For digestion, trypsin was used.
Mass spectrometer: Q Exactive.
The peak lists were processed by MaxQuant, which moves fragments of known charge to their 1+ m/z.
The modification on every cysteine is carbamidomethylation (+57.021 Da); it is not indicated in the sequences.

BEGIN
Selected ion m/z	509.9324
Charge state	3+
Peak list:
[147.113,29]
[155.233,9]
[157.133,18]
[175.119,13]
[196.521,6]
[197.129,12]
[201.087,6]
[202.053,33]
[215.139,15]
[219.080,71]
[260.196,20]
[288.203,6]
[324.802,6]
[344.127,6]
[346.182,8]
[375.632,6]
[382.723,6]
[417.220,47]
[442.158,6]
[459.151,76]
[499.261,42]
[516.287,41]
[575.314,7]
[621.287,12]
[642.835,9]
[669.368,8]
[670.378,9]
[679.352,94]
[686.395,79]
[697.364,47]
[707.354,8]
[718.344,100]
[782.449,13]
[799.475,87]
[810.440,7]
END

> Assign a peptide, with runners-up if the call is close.
VARGDPTIPMDDIK (high)

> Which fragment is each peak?
147.11 (y1), 260.20 (y2), 344.13 (internal-PMD), 459.15 (internal-PMDD), 499.26 (b5), 621.29 (y5), 669.37 (a7), 679.35 (y12^2), 697.36 (b7), 718.34 (y6), 782.45 (a8), 810.44 (b8)

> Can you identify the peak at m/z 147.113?
Ion y1 is the peak at m/z 147.113: the last residue (K), charge 1+.